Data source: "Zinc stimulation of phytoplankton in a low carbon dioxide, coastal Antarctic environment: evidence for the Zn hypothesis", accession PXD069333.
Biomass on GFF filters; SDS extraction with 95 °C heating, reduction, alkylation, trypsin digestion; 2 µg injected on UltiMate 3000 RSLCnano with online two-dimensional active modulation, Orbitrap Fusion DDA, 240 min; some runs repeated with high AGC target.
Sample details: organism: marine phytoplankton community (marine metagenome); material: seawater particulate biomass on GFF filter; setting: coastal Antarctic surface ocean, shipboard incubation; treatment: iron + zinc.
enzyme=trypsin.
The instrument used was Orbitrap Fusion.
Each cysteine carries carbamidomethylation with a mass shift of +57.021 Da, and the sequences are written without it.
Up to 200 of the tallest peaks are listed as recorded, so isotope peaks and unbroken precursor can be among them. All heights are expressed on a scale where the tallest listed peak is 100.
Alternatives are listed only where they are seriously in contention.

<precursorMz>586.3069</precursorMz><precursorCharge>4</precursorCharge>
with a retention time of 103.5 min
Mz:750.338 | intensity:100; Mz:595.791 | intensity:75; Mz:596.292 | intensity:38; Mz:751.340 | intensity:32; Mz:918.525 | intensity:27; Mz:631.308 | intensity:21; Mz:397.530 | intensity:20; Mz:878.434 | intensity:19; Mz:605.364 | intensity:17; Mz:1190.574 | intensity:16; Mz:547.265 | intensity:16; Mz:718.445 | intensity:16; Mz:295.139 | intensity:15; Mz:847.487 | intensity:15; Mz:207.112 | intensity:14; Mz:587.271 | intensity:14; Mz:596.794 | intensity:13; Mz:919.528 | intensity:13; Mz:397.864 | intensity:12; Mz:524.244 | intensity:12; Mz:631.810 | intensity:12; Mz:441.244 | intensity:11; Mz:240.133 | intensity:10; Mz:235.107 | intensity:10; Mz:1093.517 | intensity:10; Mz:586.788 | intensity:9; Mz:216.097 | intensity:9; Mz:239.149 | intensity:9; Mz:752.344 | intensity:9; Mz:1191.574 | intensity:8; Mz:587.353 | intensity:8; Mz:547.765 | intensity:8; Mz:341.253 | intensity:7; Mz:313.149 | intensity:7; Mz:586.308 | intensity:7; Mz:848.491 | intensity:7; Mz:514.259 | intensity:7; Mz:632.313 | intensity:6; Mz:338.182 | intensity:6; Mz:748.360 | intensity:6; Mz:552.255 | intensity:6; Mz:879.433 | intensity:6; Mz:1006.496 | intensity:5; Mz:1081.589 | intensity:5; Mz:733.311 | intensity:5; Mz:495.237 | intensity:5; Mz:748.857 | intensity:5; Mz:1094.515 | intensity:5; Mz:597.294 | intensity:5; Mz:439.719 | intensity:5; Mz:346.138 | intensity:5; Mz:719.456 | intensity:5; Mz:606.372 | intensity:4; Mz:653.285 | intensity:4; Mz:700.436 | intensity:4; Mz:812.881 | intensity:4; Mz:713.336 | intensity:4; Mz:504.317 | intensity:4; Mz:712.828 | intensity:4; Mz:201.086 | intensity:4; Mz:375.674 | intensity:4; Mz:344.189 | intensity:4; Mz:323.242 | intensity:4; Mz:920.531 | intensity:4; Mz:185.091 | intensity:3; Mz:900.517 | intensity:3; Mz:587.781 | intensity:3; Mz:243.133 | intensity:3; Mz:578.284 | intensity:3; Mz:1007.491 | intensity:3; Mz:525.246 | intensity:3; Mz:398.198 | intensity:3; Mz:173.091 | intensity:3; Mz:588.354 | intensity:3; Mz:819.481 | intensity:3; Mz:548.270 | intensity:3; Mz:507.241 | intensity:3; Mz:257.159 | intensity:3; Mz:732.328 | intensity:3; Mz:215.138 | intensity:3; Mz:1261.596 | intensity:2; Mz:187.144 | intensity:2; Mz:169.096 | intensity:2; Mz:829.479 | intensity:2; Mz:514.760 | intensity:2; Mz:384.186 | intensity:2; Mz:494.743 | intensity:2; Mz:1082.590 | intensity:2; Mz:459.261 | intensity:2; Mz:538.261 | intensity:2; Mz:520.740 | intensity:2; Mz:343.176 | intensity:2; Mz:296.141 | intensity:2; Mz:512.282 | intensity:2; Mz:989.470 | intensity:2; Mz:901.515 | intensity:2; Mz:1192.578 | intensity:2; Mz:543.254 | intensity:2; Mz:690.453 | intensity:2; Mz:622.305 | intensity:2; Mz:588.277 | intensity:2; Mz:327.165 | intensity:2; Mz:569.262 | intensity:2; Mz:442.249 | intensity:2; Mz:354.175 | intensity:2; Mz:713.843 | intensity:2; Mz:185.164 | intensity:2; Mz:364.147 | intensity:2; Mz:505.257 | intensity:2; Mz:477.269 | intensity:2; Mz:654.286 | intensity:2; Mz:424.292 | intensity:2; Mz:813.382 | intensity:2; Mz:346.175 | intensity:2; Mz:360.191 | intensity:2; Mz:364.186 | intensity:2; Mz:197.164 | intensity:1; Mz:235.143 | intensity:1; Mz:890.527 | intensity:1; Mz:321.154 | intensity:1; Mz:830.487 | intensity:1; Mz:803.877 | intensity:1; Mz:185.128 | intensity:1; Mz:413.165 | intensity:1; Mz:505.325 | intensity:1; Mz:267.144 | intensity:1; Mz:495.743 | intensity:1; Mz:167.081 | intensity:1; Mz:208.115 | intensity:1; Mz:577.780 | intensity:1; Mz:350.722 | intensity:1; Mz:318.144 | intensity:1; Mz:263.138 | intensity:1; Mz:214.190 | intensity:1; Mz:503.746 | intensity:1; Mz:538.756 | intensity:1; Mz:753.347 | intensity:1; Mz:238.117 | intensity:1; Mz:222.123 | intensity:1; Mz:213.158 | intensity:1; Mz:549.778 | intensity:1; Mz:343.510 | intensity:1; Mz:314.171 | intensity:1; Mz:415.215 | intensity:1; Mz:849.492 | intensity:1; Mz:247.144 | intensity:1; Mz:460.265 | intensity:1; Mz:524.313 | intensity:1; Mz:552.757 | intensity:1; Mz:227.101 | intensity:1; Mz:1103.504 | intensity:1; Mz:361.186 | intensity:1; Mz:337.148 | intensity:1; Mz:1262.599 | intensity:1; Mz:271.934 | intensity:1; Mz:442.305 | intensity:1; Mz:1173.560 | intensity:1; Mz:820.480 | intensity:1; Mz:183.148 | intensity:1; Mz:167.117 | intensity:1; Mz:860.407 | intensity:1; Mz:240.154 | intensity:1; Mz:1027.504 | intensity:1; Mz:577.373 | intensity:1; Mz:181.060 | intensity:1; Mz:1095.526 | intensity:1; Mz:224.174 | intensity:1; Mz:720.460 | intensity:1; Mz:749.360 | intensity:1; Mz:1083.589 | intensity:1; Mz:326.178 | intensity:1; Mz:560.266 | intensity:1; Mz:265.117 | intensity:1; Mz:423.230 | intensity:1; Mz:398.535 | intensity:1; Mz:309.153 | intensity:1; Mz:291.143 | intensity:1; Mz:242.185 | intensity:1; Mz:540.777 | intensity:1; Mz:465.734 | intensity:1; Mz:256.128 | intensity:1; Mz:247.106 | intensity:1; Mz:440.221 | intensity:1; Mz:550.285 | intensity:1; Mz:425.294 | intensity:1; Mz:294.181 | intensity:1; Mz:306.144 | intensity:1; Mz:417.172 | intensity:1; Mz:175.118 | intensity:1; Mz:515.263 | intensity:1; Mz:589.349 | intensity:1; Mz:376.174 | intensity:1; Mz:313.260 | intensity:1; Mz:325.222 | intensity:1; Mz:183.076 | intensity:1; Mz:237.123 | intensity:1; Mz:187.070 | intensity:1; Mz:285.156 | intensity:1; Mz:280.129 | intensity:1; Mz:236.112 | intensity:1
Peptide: KLVYTIEAYAPSQKPEGERY (confidence 0.99)
Modifications: none | Calculated mass: 2341.1954 Da | Precursor neutral mass: 2341.198 Da | Order not fixed by the main ion series: K1-L2, G17-E18, R19-Y20
Fragment ions:
167.081	int PS-H2O
169.096	int AP
173.091	int EA-CO
183.076	int EA-H2O
185.091	int PS
185.164	int LV-CO
187.070	int EG
187.144	int TI-CO
201.086	int EA
207.112	int AY-CO
208.115	int AY-CO isotope
213.158	int LV
214.190	a2
215.138	int TI
216.097	int SQ
224.174	b2-H2O
227.101	int PE
235.107	int AY
235.143	int VY-CO
236.112	int AY isotope
237.123	int YT-CO
238.117	int APS-H2O
242.185	b2
243.133	int IE
247.106	int YT-H2O
256.128	int APS
257.159	int QK
263.138	int VY
265.117	int YT
294.181	b5-H2O^2
295.139	int PSQ-H2O
296.141	int PSQ-H2O isotope
306.144	int AYA
313.149	int PSQ
313.260	a3
314.171	int IEA
318.144	y5-H2O^2
321.154	y2-NH3
323.242	b3-H2O
326.178	int SQK-H2O
338.182	y2
341.253	b3
344.189	int SQK
346.138	int EAY-H2O
346.175	int VYT-H2O
350.722	b6-H2O^2
364.147	int EAY
364.186	int VYT
375.674	y6^2
376.174	y6^2 isotope
384.186	int APSQ
397.530	y10^3
397.864	y10^3 isotope
398.198	y10^3 2nd isotope
398.535	y10^3 3rd isotope
413.165	int PEGE
415.215	int TIEA
439.719	y7^2
440.221	y7^2 isotope
441.244	int PSQK
442.249	int PSQK isotope
477.269	int LVYT
494.743	y8-H2O^2
495.237	y8-NH3^2
495.743	y8-NH3^2 isotope
503.746	y8^2
504.317	b4
507.241	int YTIE
524.244	y4
525.246	y4 isotope
538.261	y9-H2O^2
538.756	y9-NH3^2
547.265	y9^2
547.765	y9^2 isotope
548.270	y9^2 2nd isotope
569.262	int PEGER
595.791	y10^2
596.292	y10^2 isotope
596.794	y10^2 2nd isotope
597.294	y10^2 3rd isotope
605.364	b5
606.372	b5 isotope
622.305	y11-H2O^2
631.308	y11^2
631.810	y11^2 isotope
632.313	y11^2 2nd isotope
653.285	y5
654.286	y5 isotope
690.453	a6
700.436	b6-H2O
718.445	b6
732.328	y6-H2O
733.311	y6-NH3
748.360	y13^2
748.857	y13^2 isotope
749.360	y13^2 2nd isotope
750.338	y6
751.340	y6 isotope
752.344	y6 2nd isotope
753.347	y6 3rd isotope
803.877	y14-H2O^2
812.881	y14^2
813.382	y14^2 isotope
829.479	b7-H2O
830.487	b7-H2O isotope
847.487	b7
848.491	b7 isotope
849.492	b7 2nd isotope
878.434	y7
879.433	y7 isotope
890.527	a8
900.517	b8-H2O
901.515	b8-H2O isotope
918.525	b8
919.528	b8 isotope
920.531	b8 2nd isotope
989.470	y8-NH3
1006.496	y8
1007.491	y8 isotope
1081.589	b9
1082.590	b9 isotope
1083.589	b9 2nd isotope
1093.517	y9
1094.515	y9 isotope
1095.526	y9 2nd isotope
1190.574	y10
1191.574	y10 isotope
1192.578	y10 2nd isotope